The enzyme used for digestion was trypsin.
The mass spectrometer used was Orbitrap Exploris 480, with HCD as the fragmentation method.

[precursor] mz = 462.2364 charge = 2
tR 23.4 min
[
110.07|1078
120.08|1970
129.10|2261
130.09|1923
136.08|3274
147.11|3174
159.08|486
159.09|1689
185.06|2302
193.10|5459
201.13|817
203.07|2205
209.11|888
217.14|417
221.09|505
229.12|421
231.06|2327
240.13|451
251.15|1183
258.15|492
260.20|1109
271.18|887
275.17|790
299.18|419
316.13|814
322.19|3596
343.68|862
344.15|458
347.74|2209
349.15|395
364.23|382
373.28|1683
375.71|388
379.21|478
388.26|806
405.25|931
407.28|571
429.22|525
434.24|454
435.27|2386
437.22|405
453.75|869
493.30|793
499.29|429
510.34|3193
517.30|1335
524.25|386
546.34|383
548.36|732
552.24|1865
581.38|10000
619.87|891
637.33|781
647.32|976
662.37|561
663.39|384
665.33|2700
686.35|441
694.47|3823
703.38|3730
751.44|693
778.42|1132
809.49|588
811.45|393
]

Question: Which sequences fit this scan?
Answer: GYWEIQK (confident, 99%)

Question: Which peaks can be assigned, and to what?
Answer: y1-18 (129.10), y1-17 (130.09), imm(Y) (136.08), y1 (147.11), imm(W) (159.09), a2 (193.10), b2 (221.09), y2-17 (258.15), y2 (275.17), y5-17^2 (343.68), y3 (388.26), y4-18 (499.29), y4 (517.30), y5-17 (686.35), y5 (703.38)
Likely also present: DDIAHLLK/2 at m/z 462.77, with b2 (231.06), y2 (260.20), b3 (344.15), y3 (373.28), y4 (510.34), b5 (552.24), y5 (581.38), b6 (665.33), y6 (694.47)